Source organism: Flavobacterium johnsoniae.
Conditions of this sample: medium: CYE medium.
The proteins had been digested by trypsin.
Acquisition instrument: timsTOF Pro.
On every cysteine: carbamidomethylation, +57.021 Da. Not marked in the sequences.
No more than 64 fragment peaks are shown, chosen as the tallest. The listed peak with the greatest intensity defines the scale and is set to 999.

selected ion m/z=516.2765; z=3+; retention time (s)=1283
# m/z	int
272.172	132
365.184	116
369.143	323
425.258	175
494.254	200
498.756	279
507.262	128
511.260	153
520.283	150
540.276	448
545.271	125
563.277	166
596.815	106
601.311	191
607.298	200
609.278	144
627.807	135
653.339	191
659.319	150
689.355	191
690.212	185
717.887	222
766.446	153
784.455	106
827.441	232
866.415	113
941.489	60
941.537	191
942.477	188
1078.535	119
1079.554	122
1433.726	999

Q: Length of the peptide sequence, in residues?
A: 13 residues in total.

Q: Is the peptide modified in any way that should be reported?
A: No reportable modification.

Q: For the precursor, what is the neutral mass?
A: Neutral mass = 3 × (m/z − 1.00728) = 1545.808 Da.

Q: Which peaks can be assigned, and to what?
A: 272.17: y2 | 653.34: y10(2+) | 827.44: y6 | 866.42: b8-NH3 | 941.49: y7 | 1078.54: y8 | 1433.73: y12

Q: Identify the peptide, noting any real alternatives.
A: IGANIHNYKTYPR
How sure: high, 99%

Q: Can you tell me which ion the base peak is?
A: The identity of the m/z 1433.726 peak is y12: the last 12 residues (GANIHNYKTYPR), charge 1+.